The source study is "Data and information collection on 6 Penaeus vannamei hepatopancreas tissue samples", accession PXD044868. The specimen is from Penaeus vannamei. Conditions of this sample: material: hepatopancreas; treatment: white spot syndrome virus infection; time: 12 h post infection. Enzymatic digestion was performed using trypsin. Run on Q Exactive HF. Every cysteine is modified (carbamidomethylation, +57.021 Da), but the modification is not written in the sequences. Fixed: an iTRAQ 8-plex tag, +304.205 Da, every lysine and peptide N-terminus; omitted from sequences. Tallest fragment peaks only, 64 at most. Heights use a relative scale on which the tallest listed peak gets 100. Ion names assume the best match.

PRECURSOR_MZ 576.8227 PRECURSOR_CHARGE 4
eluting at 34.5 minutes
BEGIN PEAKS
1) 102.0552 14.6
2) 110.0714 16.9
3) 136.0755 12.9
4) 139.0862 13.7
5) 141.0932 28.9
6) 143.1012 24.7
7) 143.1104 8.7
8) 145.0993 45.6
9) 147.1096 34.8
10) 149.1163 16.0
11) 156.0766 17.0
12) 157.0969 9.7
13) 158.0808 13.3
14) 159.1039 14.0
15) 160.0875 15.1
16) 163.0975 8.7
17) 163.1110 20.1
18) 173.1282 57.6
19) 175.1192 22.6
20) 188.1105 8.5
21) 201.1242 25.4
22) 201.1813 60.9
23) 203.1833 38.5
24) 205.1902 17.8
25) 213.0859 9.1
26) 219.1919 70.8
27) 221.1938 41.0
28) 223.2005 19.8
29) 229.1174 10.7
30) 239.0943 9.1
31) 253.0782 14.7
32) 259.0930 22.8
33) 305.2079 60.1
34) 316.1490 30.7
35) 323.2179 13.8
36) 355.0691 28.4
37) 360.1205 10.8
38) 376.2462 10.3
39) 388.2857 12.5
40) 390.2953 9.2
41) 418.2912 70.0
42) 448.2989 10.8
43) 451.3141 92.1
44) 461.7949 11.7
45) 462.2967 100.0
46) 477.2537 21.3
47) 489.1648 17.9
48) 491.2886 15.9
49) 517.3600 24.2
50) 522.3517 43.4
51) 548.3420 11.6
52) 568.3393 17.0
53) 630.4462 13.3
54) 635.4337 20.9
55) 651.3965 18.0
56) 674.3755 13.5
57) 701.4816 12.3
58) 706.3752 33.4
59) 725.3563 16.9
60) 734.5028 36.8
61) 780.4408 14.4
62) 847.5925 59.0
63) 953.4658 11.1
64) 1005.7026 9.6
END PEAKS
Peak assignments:
m/z 102.06: imm. E
m/z 360.12: internal PDM(+15.99)
m/z 451.31: y1
m/z 462.30: b2++
m/z 489.16: internal PDM(+15.99)E
m/z 491.29: b1
m/z 522.35: y2
m/z 568.34: b4++
m/z 651.40: y3
m/z 706.38: b6++
m/z 780.44: y4
Call: WKPDM(+15.99)ELEEAK
P(correct): 99%
Modifications: oxidation on M5; Precursor mass error: +0.8 ppm; Intensity explained: 23%; Species: Penaeus vannamei; Residues whose order the peaks leave open: P3-D4, M5-E6